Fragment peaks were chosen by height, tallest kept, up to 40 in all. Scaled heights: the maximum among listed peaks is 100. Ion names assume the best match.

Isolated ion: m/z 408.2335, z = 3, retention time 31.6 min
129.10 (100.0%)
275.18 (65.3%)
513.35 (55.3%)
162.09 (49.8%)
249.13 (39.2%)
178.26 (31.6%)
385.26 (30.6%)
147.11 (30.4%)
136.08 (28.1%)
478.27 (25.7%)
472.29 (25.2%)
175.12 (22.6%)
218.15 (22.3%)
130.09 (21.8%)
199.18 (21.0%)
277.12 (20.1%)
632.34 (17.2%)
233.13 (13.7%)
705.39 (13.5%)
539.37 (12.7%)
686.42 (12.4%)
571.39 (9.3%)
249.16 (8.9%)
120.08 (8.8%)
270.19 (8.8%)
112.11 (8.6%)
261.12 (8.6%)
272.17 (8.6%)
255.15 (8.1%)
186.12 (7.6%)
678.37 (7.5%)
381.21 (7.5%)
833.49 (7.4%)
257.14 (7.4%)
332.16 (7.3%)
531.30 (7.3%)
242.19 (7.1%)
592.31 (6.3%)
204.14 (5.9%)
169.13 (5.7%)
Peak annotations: 147.11 -> y1, 218.15 -> y2, 381.21 -> y3, 478.27 -> y4, 592.31 -> y5, 705.39 -> y6, 833.49 -> y7, 277.12 -> b2, 129.10 -> y1-H2O, 130.09 -> y1-NH3, 249.13 -> a2, 332.16 -> int PYA, 136.08 -> Y immonium
Possible sequences: {"IM(diox)LKLNPYAK": 0.85}
Elemental formula: C56H95N13O15S
Calculated mass: 1221.6791 Da
Error: -0.4 ppm
Explained intensity: 41%
From protein: Large ribosomal subunit protein uL4 (RPL4, P36578)
Protein positions: 324-333
Organism: Homo sapiens
Neutral mass: 1221.679 Da
Order taken from the database: I1-M2

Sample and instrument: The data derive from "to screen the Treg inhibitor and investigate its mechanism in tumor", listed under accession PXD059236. Organism of origin: Homo sapiens. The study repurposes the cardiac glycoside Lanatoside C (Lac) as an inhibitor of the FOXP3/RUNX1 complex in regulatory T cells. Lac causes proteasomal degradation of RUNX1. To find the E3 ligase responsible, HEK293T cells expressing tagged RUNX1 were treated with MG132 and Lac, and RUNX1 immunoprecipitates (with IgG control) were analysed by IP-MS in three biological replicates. Conditions of this sample: strain: HEK293T expressing RUNX1-Clu-Myc; genotype: overexpression of RUNX1-Clu-Myc; treatment: MG132 then Lanatoside C; dose: MG132 5 µM; time: MG132 1 h, then Lanatoside C 6 h. The peptides result from digestion with trypsin. Note that the data were acquired on Orbitrap Fusion Lumos with HCD fragmentation.